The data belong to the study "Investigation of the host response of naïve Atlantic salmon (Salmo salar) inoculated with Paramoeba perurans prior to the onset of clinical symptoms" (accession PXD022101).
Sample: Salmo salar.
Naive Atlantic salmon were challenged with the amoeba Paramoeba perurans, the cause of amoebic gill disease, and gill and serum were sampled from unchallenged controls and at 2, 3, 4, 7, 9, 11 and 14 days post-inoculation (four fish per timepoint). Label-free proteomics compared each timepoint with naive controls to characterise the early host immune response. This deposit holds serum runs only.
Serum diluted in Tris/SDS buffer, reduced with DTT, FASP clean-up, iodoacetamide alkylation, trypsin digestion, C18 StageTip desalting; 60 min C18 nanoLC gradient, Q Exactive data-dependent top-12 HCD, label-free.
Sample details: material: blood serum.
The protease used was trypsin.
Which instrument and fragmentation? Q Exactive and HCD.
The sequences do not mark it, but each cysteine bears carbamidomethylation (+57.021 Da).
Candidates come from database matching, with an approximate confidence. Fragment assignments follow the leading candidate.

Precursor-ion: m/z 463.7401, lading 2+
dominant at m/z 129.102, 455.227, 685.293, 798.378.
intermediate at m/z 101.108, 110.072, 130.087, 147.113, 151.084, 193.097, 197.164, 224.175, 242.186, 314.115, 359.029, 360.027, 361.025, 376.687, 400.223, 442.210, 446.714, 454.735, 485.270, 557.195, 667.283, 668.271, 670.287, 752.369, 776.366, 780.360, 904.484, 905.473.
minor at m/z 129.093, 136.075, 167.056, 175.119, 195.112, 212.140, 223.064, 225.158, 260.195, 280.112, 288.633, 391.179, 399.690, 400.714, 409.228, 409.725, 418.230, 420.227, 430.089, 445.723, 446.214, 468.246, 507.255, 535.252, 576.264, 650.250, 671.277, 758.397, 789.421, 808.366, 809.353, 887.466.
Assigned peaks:
  101.108 a1
  129.102 y1-H2O
  130.087 y1-NH3
  147.113 y1
  224.175 b2-H2O
  225.158 b2-NH3
  242.186 b2
  260.195 y2
  391.179 y6-NH3++
  399.690 y6++
  420.227 y3
  454.735 precursor-H2O++
  455.227 precursor-NH3++
  507.255 b4
  650.250 b5-NH3
  667.283 b5
  668.271 y5-NH3
  685.293 y5
  752.369 a6
  780.360 b6
  798.378 y6
Likeliest peptide: KLQDCIK with a sodium ion in place of a proton (+21.982 Da); the site is not settled (probable)
Protein match: Complement component C9 (c9, A0A1S3LT49)
Position in protein: 374-380